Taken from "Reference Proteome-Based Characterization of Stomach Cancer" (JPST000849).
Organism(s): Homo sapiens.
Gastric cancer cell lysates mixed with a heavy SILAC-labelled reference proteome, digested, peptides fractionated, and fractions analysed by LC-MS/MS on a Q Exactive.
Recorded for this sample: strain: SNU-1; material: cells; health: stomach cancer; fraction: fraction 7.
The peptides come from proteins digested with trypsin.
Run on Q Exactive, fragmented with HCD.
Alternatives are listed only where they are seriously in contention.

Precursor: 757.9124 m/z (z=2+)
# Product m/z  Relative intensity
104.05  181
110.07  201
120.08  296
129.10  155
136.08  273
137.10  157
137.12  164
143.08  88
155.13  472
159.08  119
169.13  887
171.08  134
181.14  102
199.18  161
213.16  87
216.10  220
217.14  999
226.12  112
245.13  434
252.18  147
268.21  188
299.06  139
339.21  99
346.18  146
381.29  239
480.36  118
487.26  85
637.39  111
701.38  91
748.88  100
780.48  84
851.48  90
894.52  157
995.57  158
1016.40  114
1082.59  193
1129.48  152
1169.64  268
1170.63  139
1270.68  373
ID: LMTSSTNNWVLIK(+8) (almost certain, 99%)
PTMs: a heavy SILAC label on K13; Precursor error: +3.2 ppm; Intensity explained: 53%; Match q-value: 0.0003; Protein: AP-3 complex subunit delta-1 (AP3D1, O14617); Location: 228-240; Taxon: Homo sapiens
Ion assignments: {"155.13": "y1 +K(+8)", "268.21": "y2 +I", "381.29": "y3 +L", "480.36": "y4 +V", "780.48": "y6 +NW", "894.52": "y7 +N", "995.57": "y8 +T", "1082.59": "y9 +S", "1169.64": "y10 +S", "1270.68": "y11 +T", "245.13": "b2 +LM", "346.18": "b3 +T", "137.12": "y1-H2O", "217.14": "a2", "213.16": "int(VL)", "216.10": "int(TN)", "104.05": "imm M"}